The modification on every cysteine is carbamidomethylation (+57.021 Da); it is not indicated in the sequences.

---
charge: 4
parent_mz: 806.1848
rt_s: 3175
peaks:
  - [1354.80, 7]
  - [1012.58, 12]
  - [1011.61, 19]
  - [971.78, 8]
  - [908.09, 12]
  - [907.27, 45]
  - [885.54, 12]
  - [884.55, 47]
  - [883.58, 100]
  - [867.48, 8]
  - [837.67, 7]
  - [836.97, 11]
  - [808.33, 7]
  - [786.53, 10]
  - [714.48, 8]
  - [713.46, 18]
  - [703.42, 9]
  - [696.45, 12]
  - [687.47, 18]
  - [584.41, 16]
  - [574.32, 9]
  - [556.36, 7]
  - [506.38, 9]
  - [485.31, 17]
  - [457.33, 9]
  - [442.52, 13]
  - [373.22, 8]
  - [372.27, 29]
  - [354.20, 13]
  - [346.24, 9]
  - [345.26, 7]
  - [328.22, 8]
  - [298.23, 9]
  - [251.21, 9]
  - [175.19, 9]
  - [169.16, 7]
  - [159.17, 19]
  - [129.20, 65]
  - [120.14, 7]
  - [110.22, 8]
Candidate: FSHLVEPGLNWKPTFIDEVKPVNVEAVR isolated at M+1
Reliability: 0.80
Other candidates: FSHLVEPGLN(+0.98)WKPTFIDEVKPVNVEAVR [0.05]
Protein: Protein HflK (hflK, P0ABC8); Protein positions: 114-141; Taxon: Escherichia coli; Neutral mass: 3220.710 Da (M+1 peak)
Interpreted peaks (top candidate): y8 at 883.58; y8 iso1 at 884.55; y16^2 at 907.27; b3 at 372.27; immonium W at 159.17; y9 at 1011.61; y6 at 687.47; b6 at 713.46; b4 at 485.31; b5 at 584.41; b3-H2O at 354.20; y8^2 at 442.52; y9 iso1 at 1012.58; y22^3 at 836.97; y7 at 786.53; y1 at 175.19; y9^2 at 506.38; y4-NH3 or a4 at 457.33; y3-NH3 at 328.22; b8 at 867.48; b3 iso1 at 373.22; immonium H at 110.22; b6 iso1 at 714.48; y3 at 345.26; y14^2 at 808.33; y12 at 1354.80

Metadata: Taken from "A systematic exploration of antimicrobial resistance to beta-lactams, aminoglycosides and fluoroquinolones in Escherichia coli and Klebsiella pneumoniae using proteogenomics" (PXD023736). organism=Escherichia coli. Recorded for this sample: material: cell pellet; medium: Mueller-Hinton II broth; time: overnight culture. The proteins had been digested by trypsin. How were the spectra acquired? On Orbitrap Fusion Lumos, using HCD. Expect fragment mass errors of up to 0.5 m/z.